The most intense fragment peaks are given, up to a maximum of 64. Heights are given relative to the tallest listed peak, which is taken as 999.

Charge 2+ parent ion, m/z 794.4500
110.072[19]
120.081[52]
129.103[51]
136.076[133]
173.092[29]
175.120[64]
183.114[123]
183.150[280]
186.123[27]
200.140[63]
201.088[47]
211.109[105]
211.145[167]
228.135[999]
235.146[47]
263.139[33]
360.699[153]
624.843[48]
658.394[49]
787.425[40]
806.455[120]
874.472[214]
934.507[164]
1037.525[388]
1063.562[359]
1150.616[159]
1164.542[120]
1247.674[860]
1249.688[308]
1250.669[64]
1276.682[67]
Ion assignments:
| m/z | ion |
|---|---|
| 175.120 | y1 |
| 658.394 | y5 |
| 787.425 | y6 |
| 874.472 | y7 |
| 1037.525 | y8 |
| 1150.616 | y9 |
| 1247.674 | y10 |
| 228.135 | b2 |
| 211.109 | b2-NH3 |
| 200.140 | a2 |
| 183.150 | internal IP-CO |
| 211.145 | internal IP |
| 136.076 | Imm-Y |
Sequences that fit:
- LNIPLYSEQELIR (high, 99%)
Monoisotopic mass: 1586.8668 Da
Mass error: +11.7 ppm
Share of listed intensity explained: 66%
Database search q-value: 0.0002
Protein match: Mitochondrial substrate carrier family protein C (mcfC, B0G159)
Protein positions: 105-117
Neutral mass: 1586.885 Da
Residues whose order the peaks leave open: L1-N2, Q9-I12

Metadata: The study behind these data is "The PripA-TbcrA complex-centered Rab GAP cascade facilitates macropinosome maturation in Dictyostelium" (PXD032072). In terms of species, the sample is from Dictyostelium discoideum. enzyme=trypsin. The mass spectrometer used was Q Exactive, with HCD as the fragmentation method.